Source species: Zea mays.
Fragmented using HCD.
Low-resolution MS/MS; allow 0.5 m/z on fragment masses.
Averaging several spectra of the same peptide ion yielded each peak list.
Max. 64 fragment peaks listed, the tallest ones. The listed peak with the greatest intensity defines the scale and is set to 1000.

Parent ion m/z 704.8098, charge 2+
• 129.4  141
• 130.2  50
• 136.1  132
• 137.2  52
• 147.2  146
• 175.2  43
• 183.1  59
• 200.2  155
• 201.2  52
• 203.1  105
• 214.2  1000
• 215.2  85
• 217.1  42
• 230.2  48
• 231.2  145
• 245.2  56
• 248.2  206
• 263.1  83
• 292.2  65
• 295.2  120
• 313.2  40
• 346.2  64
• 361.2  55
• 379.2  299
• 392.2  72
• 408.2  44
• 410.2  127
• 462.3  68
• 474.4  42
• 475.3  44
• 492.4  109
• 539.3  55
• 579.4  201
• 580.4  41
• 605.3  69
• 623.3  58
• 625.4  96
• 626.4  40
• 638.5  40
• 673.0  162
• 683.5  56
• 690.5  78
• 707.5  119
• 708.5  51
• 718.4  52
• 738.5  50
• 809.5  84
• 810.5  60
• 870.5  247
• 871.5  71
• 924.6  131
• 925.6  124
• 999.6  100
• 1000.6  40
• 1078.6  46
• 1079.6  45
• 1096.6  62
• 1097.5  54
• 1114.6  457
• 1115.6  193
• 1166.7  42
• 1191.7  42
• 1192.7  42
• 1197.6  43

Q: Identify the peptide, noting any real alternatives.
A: FM(+15.99)DEYQSIMTK
ID confidence: 0.99

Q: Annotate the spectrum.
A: 1114.6 = y9 | 379.2 = y3 | 870.5 = y7 | 248.2 = y2 | 579.4 = y5 | 1115.6 = y9 iso1 | 147.2 = y1 | 231.2 = y2-NH3 | 136.1 = imm. Y | 410.2 = b3 | 295.2 = b2 | 707.5 = y6 | 492.4 = y4 | 999.6 = y8 | 690.5 = y6-NH3 | 392.2 = b3-H2O | 871.5 = y7 iso1 | 1096.6 = y9-H2O | 361.2 = y3-H2O | 539.3 = b4 | 708.5 = y6 iso1 | 230.2 = y2-H2O | 475.3 = y4-NH3 | 474.4 = y4-H2O | 580.4 = y5 iso1 | 1000.6 = y8 iso1

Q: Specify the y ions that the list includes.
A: y1, y2, y3, y4, y5, y6, y7, y8 and y9.

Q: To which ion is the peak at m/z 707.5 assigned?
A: m/z 707.5 is identified as y6, representing the last 6 residues (QSIMTK), charge 1+.

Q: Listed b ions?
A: b2, b3 and b4.